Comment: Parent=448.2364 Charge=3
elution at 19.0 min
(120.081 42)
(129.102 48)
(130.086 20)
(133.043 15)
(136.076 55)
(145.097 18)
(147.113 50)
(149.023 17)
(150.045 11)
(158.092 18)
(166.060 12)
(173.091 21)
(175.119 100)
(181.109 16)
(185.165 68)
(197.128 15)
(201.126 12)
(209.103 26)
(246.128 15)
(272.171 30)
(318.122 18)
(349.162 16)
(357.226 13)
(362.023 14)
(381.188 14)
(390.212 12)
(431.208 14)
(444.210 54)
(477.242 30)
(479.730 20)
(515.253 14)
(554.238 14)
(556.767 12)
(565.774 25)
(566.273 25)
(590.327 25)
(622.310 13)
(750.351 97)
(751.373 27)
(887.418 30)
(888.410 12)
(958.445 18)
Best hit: VLTAAHC(+57.02)ISNTR 0.99
Molecular formula: C55H95N19O18S
Theoretical neutral mass: 1341.6823 Da
Error: +3.8 ppm
Matched intensity: 60%
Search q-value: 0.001
From protein: Chymotrypsin-C (CTRC, Q99895)
Taxon: Homo sapiens
Neutral mass: 1341.687 Da
Order not shown by the fragments: N10-T11
Peak identities:
  133.043 imm. C(cam)
  145.097 TA-CO internal
  158.092 y1-NH3
  173.091 TA internal
  175.119 y1
  181.109 AH-CO internal
  185.165 a2
  209.103 AH internal
  381.188 TAAH internal
  390.212 y3
  444.210 y7++
  477.242 y4
  479.730 y8++
  515.253 y9++
  556.767 y10-H2O++
  565.774 y10++
  566.273 y10++ 13C
  590.327 y5
  622.310 y11++
  750.351 y6
  887.418 y7
  958.445 y8

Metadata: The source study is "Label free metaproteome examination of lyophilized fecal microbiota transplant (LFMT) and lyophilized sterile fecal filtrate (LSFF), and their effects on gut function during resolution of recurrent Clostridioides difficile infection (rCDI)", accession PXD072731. Sample source (organism): Homo sapiens. The protease here was trypsin. Spectra were acquired by HCD fragmentation; the instrument was Orbitrap Exploris 480.